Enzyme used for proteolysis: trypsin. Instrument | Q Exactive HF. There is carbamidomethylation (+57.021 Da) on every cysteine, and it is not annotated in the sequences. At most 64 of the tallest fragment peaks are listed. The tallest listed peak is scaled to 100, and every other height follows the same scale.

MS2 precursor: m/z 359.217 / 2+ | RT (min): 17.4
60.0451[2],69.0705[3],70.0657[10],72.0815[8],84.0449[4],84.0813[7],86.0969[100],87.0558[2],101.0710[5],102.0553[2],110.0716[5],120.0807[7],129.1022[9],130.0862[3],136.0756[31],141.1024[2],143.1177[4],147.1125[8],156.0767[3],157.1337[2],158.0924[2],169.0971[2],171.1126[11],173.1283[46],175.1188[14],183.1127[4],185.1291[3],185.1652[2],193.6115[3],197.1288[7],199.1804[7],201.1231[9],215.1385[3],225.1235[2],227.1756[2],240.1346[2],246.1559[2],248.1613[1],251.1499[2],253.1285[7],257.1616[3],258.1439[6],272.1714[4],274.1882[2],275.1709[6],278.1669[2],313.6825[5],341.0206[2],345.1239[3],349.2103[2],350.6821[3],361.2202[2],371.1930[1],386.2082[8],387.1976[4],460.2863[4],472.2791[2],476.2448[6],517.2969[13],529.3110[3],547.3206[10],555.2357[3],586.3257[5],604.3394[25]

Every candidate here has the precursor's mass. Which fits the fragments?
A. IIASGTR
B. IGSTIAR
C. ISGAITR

The answer is B, IGSTIAR.

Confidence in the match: 0.98
Peaks accounted for:
175.1188,y1
246.1559,y2
460.2863,y4
547.3206,y5
604.3394,y6
171.1126,b2
258.1439,b3
472.2791,b5
158.0924,y1-NH3
529.3110,y5-H2O
586.3257,y6-H2O
240.1346,b3-H2O
143.1177,a2
157.1337,int IA-CO
185.1291,int IA
197.1288,int TI-H2O
215.1385,int TI
60.0451,imm(S)
86.0969,imm(L/I)